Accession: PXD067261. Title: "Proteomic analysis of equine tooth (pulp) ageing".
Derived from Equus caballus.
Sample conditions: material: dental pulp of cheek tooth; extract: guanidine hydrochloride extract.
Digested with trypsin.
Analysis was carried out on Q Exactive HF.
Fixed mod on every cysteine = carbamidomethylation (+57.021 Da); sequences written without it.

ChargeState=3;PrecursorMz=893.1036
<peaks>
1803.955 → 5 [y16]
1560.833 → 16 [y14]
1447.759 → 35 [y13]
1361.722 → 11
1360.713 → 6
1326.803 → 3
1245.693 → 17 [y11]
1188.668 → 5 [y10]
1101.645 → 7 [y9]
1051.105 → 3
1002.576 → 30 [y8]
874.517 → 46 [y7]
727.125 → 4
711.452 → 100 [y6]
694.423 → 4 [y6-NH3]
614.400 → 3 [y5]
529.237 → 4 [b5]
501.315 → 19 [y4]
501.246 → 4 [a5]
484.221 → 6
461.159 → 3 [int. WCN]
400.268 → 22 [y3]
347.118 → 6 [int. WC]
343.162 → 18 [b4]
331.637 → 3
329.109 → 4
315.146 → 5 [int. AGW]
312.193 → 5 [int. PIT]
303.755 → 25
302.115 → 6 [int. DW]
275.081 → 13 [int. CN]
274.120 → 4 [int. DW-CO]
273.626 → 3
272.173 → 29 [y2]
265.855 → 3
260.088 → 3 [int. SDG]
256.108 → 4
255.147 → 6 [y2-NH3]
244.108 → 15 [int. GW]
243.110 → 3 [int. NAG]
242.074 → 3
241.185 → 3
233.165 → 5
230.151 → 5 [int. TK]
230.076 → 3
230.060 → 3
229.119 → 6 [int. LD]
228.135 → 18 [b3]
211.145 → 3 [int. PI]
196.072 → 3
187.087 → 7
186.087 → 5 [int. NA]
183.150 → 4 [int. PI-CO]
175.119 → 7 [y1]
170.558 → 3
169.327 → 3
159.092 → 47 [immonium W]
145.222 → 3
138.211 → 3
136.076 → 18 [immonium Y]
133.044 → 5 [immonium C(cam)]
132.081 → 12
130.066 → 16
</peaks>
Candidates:
1. GGLDWCNAGWLSDGSVQYPITKPR (firm, 99%)
Mods: only the fixed ones
Chemical formula: C119H177N33O36S
Matched intensity: 80%
Backbone bonds with an ion: 17 of 23
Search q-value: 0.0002
From protein: Hyaluronan and proteoglycan link protein 1 (HAPLN1, Q28381)
Neutral mass: 2676.289 Da